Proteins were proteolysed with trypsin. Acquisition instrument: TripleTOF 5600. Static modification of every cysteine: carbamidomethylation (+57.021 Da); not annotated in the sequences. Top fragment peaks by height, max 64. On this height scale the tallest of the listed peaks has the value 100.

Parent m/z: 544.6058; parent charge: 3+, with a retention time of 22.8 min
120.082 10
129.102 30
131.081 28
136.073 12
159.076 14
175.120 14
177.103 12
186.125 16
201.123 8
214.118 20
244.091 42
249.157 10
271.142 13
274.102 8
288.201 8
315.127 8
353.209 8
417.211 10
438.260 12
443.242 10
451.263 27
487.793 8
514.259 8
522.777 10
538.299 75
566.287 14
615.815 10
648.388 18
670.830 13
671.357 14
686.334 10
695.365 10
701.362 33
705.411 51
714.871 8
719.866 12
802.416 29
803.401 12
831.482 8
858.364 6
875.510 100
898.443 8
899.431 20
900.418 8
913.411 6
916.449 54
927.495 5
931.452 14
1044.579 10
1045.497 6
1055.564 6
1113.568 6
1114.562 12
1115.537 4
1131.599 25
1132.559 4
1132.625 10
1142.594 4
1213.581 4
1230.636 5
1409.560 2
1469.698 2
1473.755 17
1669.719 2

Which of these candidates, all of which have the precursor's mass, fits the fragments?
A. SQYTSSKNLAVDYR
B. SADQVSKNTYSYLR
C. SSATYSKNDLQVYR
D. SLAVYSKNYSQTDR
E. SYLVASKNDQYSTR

Selected: B, SADQVSKNTYSYLR.

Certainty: 99%
What each peak is: 131.081 a2; 136.073 Y immonium; 159.076 b2; 175.120 y1; 244.091 internal DQ; 274.102 b3; 288.201 y2; 315.127 internal ADQ; 451.263 y3; 514.259 y8-NH3²⁺; 522.777 y8²⁺; 538.299 y4; 566.287 y9²⁺; 671.357 y11-NH3²⁺; 701.362 y5; 802.416 y6; 898.443 y7-H2O; 899.431 y7-NH3; 916.449 y7; 931.452 b9; 1113.568 y9-H2O; 1114.562 y9-NH3; 1131.599 y9; 1230.636 y10; 1473.755 y12